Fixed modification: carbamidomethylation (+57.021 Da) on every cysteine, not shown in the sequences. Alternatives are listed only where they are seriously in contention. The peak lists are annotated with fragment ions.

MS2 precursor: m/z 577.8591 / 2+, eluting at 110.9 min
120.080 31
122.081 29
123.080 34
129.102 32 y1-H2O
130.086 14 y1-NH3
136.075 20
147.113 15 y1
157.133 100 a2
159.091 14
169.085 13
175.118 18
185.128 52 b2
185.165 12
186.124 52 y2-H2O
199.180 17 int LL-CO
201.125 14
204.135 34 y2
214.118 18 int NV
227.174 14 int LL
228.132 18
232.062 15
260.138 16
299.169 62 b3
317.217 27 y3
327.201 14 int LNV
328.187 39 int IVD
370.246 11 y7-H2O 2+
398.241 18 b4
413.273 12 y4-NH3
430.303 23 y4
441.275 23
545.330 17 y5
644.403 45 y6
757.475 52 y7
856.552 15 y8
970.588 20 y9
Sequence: ALNVIVDLLGK
Match confidence: confident
PTMs: none
Elemental formula: C53H95N13O15
Calculated monoisotopic mass: 1153.7071 Da
Mass error: -3.0 ppm
Cleavages seen: 9 of 10
From protein: Secernin 3 (Scrn3, A0A0G2K189)
Protein positions: 126-136

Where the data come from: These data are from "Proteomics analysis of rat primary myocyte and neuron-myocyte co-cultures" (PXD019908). The sample was obtained from Rattus norvegicus. Proteolysis was carried out with trypsin. Acquisition was done on Q Exactive.